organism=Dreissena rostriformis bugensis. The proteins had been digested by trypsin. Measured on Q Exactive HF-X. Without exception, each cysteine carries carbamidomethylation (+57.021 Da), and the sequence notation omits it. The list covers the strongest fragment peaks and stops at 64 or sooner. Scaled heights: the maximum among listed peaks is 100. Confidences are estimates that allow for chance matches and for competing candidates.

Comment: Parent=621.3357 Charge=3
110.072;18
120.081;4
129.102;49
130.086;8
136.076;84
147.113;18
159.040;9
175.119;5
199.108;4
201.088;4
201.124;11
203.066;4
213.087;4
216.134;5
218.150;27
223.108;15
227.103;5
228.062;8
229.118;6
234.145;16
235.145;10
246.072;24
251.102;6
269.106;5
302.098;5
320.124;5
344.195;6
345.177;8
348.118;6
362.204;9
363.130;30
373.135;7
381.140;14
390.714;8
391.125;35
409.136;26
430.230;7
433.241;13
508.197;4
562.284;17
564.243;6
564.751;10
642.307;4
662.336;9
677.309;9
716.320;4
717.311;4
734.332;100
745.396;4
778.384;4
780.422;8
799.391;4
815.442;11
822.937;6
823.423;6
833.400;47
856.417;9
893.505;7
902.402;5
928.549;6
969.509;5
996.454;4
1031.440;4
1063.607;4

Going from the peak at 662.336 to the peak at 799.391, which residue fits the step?
The gap amounts to 137.055; the matching residue is histidine (H) at residue mass 137.059.

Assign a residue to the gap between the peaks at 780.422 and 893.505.
The residue mass of leucine or isoleucine (L/I) is 113.084, which matches the gap of 113.083.

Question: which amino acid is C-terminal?
The residue is lysine (K).

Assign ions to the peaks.
129.102 [y_1-H2O]; 218.150 [y_2]; 110.072 [Imm-H]; 147.113 [y_1]; 201.124 [y_2-NH3]; 856.417 [y_8]; 662.336 [y_6]; 780.422 [b_7]; 130.086 [y_1-NH3]; 390.714 [b_7²⁺]; 893.505 [b_8]; 822.937 [b_15²⁺]; 969.509 [y_9]; 1063.607 [b_10]; 799.391 [y_7]; 745.396 [y_14²⁺]

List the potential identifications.
KLMHQAAILGHSIEDAK
Probability correct: 0.99

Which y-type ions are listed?
y1, y2, y6, y7, y8, y9 and y14.

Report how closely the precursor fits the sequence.
Theoretical m/z 621.3366; mass error -1.5 ppm.

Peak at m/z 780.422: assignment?
m/z 780.422 is b_7: the first 7 residues (KLMHQAA), charge 1+.

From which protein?
Uncharacterized protein (DPMN_121039, A0A9D4JP42, Dreissena polymorpha), residues 211 to 227.